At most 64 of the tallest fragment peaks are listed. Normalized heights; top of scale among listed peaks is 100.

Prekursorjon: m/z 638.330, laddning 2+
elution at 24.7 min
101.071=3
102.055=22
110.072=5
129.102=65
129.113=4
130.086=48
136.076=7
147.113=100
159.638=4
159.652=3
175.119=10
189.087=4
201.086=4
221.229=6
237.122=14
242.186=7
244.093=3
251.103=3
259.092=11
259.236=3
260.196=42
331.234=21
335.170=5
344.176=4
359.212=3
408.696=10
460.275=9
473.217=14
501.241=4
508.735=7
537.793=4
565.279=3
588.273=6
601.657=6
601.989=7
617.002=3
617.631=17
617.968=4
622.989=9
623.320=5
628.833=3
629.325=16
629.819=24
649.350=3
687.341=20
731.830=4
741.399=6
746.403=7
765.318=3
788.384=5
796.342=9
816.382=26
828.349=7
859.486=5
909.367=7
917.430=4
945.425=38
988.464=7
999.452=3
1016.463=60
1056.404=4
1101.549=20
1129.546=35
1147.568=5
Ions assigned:
147.113,y1
260.196,y2
331.234,y3
460.275,y4
501.241,b4
588.273,b5
687.341,b6
344.176,b6++
816.382,b7
408.696,b7++
945.425,b8
473.217,b8++
1016.463,b9
508.735,b9++
1129.546,b10
565.279,b10++
129.102,y1-H2O
130.086,y1-NH3
242.186,y2-H2O
1101.549,y10-H2O
335.170,b6-H2O++
129.113,a1
788.384,a7
917.430,a8
988.464,a9
629.325,precursor-H2O++
629.819,precursor-NH3++
201.086,int. EA
259.092,int. EE
101.071,Imm-Q
102.055,Imm-E
Proposed sequence: RESQSVEEALK
Posterior probability: 0.99
Modified residues: none
Formula: C52H90N16O21
Cleavages seen: 7 of 10
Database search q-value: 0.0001
Protein: GMP synthase [glutamine-hydrolyzing] (GMPS, P49915)
Protein positions: 278-288
Species: Homo sapiens
Residues the ladder does not order: R1-Q4
Likely co-fragmented peptide: TYDRDNSGM(+15.99)IDKNELK, 3+, precursor 638.97. Ions: y6 746.403, b6 765.318, y7 859.486, b8 909.367, b9 1056.404

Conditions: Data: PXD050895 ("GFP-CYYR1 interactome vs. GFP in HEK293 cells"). This one is from Homo sapiens. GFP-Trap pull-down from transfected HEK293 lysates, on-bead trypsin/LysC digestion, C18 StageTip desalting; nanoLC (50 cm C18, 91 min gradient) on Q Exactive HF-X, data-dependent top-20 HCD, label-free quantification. Conditions of this sample: strain: HEK293; material: cell lysate; extract: GFP-Trap affinity pull-down. enzyme=trypsin. Fragmentation: HCD; instrument: Q Exactive HF-X.